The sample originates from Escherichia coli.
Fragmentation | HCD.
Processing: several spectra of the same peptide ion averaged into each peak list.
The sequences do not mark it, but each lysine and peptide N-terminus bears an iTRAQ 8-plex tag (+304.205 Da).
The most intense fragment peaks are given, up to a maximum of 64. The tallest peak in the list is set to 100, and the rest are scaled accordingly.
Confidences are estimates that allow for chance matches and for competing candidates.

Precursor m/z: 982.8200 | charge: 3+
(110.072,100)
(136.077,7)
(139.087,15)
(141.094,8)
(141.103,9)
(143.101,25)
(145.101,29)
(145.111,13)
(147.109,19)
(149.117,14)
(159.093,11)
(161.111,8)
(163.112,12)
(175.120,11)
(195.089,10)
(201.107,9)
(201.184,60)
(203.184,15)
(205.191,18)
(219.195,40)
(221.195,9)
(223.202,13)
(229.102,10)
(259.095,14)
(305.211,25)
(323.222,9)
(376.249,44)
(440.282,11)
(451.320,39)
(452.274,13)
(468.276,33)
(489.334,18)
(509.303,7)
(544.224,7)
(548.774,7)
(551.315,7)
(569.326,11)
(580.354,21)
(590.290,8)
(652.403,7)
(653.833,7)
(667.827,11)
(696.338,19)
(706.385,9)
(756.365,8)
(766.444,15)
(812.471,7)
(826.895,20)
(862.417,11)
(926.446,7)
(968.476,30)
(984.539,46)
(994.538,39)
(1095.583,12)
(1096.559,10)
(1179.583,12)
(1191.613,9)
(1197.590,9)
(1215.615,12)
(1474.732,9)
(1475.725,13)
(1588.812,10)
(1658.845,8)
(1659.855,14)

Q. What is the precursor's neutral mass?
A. It is 2945.438 Da, since (m/z − 1.00728) × 3 gives that value.

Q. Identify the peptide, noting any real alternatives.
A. YTHFDAGTHGFNAQTPMWEK [0.99]

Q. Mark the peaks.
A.
110.072  imm H
136.077  imm Y
159.093  imm W
195.089  internal-HG
201.107  internal-PM-CO
229.102  internal-PM
305.211  tag ion
440.282  a1
451.320  y1
468.276  b1
544.224  internal-PMWE
548.774  b7^2+
551.315  b2-H2O
569.326  b2
590.290  b8-H2O^2+
667.827  b9^2+
696.338  b10^2+
706.385  b3
766.444  y3
826.895  b12^2+
862.417  b13^2+
926.446  b14^2+
968.476  b5
994.538  y5
1095.583  y6
1179.583  b8-H2O
1197.590  b8

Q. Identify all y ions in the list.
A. y1, y3, y5 and y6.

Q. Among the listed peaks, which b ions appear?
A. b1, b2, b3, b5, b7, b8, b9, b10, b12, b13 and b14.

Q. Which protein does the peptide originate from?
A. UPF0304 protein YfbU (yfbU, P0A8W8), residues 117 to 136.

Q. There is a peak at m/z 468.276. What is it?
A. The ion at m/z 468.276 is b1, corresponding to the first residue (Y), charge 1+.